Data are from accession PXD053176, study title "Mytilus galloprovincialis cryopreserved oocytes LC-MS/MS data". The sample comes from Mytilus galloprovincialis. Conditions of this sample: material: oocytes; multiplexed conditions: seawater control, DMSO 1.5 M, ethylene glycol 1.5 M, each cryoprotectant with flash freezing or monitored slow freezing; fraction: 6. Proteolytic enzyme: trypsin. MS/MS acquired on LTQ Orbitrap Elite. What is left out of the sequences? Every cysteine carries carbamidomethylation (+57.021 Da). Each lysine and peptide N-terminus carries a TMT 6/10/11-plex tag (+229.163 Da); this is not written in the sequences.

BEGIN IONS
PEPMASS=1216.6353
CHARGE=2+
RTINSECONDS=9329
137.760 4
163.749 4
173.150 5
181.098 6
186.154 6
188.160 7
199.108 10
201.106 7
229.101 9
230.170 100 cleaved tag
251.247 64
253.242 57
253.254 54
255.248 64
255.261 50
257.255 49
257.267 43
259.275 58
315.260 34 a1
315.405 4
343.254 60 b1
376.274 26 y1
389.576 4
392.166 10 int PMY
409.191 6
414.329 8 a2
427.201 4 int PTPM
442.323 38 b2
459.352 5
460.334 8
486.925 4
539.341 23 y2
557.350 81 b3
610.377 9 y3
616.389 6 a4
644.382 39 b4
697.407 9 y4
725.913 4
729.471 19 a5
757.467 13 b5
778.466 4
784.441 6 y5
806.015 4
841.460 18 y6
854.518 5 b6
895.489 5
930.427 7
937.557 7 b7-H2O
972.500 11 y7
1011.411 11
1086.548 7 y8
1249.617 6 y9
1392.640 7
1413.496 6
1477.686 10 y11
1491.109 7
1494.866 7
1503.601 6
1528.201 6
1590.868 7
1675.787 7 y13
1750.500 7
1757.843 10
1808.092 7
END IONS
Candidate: LVN(deam)SLPTPMYNMGSSAYK (99%)
Formula: C103[13C]8H176N22[15N]2O32S2; Monoisotopic mass: 2431.2533 Da; Precursor error: +1.1 ppm; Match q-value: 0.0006